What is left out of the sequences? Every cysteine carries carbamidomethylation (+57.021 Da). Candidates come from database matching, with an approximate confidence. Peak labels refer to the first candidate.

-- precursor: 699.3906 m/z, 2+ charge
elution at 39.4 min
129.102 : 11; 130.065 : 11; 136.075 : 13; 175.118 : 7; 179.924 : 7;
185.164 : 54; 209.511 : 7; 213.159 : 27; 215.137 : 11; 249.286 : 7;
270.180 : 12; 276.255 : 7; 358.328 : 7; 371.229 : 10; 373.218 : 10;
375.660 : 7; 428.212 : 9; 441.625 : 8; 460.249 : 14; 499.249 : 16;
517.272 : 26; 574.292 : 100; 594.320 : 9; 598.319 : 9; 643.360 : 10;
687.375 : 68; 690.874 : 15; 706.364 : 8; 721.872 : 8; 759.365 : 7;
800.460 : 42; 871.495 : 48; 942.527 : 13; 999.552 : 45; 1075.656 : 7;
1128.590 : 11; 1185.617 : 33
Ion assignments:
  175.118 y1
  185.164 a2
  213.159 b2
  270.180 b3
  373.218 y3
  460.249 y4
  517.272 y5
  574.292 y6
  598.319 b7
  687.375 y7
  690.874 precursor-NH3²⁺
  800.460 y8
  871.495 y9
  942.527 y10
  999.552 y11
  1128.590 y12
  1185.617 y13
Ranked matches:
- VLGEGAALLGGSPTR (prob. 0.99)
Modified residues: none; Calculated mass: 1396.7674 Da; Precursor mass error: -0.6 ppm; Matched intensity: 75%; Backbone bonds with an ion: 12 of 14; Precursor neutral mass: 1396.767 Da; Order not fixed by the main ion series: V1-L2, P13-T14

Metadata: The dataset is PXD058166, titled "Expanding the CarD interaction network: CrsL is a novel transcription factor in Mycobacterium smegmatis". Sample species: Mycolicibacterium smegmatis. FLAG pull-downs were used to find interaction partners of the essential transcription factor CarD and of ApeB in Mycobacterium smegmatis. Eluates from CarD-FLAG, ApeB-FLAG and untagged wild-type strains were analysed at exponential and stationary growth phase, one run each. The sample: material: cells; genotype: ApeB-FLAG; treatment: anhydrotetracycline induction; dose: 10 ng/mL anhydrotetracycline; time: stationary phase (24 h); medium: Middlebrook 7H9 with 0.2% glycerol and 0.05% Tween 80; extract: anti-FLAG immunoprecipitation eluate. Proteins were digested with trypsin. These are HCD spectra acquired on Orbitrap Fusion Lumos.